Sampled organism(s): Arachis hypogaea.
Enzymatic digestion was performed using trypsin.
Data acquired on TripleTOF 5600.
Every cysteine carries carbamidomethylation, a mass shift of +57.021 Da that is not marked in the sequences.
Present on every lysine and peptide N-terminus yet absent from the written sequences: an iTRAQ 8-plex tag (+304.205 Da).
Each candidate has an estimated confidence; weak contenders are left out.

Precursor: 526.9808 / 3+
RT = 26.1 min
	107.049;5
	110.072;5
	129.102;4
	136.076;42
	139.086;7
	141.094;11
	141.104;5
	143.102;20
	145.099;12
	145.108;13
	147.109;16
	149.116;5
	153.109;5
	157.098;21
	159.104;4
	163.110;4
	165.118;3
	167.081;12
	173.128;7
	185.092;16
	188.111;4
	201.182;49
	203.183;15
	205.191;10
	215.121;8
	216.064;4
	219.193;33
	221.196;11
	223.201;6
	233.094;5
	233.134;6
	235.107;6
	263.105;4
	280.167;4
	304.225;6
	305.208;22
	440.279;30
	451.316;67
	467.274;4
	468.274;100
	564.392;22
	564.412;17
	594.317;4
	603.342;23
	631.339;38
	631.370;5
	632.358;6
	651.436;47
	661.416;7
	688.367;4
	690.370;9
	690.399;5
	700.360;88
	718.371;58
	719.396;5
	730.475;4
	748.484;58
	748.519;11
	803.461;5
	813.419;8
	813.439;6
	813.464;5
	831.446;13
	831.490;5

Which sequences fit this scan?
#1 YYSLPSLK (prob. 99%)

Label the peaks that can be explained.
| m/z | ion |
|---|---|
| 136.076 | Imm-Y |
| 157.098 | int. PS-CO |
| 167.081 | int. PS-H2O |
| 185.092 | int. PS |
| 440.279 | a(1) |
| 451.316 | y(1) |
| 468.274 | b(1) |
| 603.342 | a(2) |
| 631.339 | b(2) |
| 651.436 | y(3) |
| 690.370 | a(3) |
| 700.360 | b(3)-H2O |
| 718.371 | b(3) |
| 730.475 | y(4)-H2O |
| 748.484 | y(4) |
| 803.461 | a(4) |
| 813.439 | b(4)-H2O |
| 831.446 | b(4) |